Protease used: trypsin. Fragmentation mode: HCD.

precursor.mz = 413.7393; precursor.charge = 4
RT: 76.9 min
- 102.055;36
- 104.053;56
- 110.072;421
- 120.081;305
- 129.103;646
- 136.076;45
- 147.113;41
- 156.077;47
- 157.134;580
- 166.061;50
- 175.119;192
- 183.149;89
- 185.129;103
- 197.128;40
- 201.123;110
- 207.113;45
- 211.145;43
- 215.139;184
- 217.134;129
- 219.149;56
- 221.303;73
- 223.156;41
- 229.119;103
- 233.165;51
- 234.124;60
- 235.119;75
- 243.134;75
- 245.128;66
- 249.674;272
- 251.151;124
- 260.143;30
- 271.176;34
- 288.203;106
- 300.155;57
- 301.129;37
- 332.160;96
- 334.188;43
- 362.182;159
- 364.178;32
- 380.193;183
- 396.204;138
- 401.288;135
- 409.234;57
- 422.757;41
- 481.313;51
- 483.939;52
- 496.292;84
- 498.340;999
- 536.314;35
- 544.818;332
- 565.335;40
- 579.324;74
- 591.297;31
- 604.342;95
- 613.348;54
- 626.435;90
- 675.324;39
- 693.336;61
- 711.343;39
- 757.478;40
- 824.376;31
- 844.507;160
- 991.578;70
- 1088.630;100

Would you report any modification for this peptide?
No reportable modification.

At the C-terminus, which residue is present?
Residue: arginine (R).

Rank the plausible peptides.
ALELHPFSMKPLLR, 99%

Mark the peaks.
102.06,Imm-E
104.05,Imm-M
110.07,Imm-H
120.08,Imm-F
157.13,a2
175.12,y1
183.15,int PL-CO
185.13,b2
211.15,int PL
215.14,int LE-CO
217.13,int PF-CO
223.16,int LH-CO
235.12,int HP
243.13,int LE
245.13,int PF
249.67,y4++
251.15,int LH
260.14,int MK
271.18,y2-NH3
288.20,y2
332.16,int PFS
362.18,int ELH-H2O
380.19,int ELH
401.29,y3
409.23,y10+++
422.76,y7++
481.31,y4-NH3
496.29,y8++
498.34,y4
544.82,y9++
591.30,int PFSMK
604.34,y10-H2O++
613.35,y10++
626.44,y5
757.48,y6
844.51,y7
991.58,y8
1088.63,y9

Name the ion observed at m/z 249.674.
m/z 249.674 is labelled y4++, which refers to the last 4 residues (PLLR), charge 2+.

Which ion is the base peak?
At m/z 498.340: y4, corresponding to the last 4 residues (PLLR), charge 1+.

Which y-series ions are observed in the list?
y1, y2, y3, y4, y5, y6, y7, y8, y9 and y10.